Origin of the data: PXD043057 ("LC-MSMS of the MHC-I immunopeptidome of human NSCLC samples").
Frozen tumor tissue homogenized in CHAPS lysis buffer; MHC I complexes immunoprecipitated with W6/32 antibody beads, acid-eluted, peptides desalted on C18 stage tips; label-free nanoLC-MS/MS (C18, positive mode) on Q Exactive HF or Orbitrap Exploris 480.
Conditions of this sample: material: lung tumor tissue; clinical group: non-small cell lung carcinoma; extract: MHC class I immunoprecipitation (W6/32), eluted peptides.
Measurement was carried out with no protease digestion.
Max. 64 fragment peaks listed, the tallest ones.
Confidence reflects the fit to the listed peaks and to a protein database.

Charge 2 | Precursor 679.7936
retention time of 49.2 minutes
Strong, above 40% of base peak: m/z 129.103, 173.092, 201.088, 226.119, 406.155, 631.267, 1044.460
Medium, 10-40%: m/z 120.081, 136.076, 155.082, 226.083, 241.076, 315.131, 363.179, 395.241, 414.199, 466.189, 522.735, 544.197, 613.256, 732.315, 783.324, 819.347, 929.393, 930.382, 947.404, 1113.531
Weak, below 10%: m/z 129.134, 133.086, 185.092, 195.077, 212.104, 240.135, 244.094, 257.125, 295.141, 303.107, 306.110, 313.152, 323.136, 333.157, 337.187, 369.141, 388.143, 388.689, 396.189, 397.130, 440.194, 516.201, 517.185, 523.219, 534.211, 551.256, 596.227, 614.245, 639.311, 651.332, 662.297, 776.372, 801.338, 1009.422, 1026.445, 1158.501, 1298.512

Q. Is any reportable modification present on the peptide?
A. None.

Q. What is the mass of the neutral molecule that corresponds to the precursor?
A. Taking the proton mass 1.00728 off the m/z and then multiplying by 2 gives 1357.573 Da.

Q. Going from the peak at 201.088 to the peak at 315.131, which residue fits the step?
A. Gap of 114.043 observed, consistent with residue mass 114.043 for asparagine (N).

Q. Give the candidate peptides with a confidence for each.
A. AENPQSTPQHCF
Est. probability: 0.99

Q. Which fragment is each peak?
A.
120.081: immonium F
173.092: a2
201.088: b2
212.104: internal NP
226.083: internal EN-H2O
226.119: internal PQ
241.076: internal HC
244.094: internal EN
295.141: internal PQS-H2O
313.152: internal PQS
315.131: b3
363.179: internal PQH
388.143: y3-H2O
406.155: y3
414.199: internal PQST
466.189: internal PQHC
516.201: y4-H2O
517.185: y4-NH3
522.735: y9^2
523.219: b5-NH3
534.211: y4
614.245: y5-NH3
631.267: y5
639.311: internal PQSTPQ
732.315: y6
801.338: y7-H2O
819.347: y7
929.393: y8-H2O
930.382: y8-NH3
947.404: y8
1026.445: y9-H2O
1044.460: y9
1158.501: y10

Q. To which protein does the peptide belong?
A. Endothelial PAS domain-containing protein 1 (EPAS1, Q99814), residues 553 to 564.

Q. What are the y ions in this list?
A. y3, y4, y5, y6, y7, y8, y9 and y10.

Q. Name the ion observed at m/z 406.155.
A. The signal at m/z 406.155 corresponds to y3, namely the last 3 residues (HCF), charge 1+.